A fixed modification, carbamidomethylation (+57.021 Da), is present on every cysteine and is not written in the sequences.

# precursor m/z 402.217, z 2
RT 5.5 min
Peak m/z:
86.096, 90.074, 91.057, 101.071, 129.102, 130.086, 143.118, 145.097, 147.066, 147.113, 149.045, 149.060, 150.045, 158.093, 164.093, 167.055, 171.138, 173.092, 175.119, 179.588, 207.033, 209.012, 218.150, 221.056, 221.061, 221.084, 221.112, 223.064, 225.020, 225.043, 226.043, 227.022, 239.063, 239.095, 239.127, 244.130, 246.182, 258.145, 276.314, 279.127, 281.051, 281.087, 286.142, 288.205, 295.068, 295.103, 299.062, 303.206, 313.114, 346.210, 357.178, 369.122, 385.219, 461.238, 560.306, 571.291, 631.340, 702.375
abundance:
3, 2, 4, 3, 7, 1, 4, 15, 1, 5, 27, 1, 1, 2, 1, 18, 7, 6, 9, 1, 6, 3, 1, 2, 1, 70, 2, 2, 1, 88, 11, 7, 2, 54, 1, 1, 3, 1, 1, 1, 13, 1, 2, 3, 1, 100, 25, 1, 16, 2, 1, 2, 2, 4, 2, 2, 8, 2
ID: TAAVDAQK
Reliability: 90%
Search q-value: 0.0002; Neutral mass: 802.419 Da
Peak labels:
- 101.07: Q immonium
- 129.10: y1-H2O+
- 130.09: y1-NH3+
- 145.10: a2+
- 147.11: y1+
- 173.09: b2+
- 244.13: b3+
- 258.15: y2-NH3+
- 346.21: y3+
- 461.24: y4+
- 560.31: y5+
- 631.34: y6+
- 702.38: y7+

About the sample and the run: Cleaved with trypsin. Fragment spectra were generated by HCD and measured on Orbitrap Exploris 240.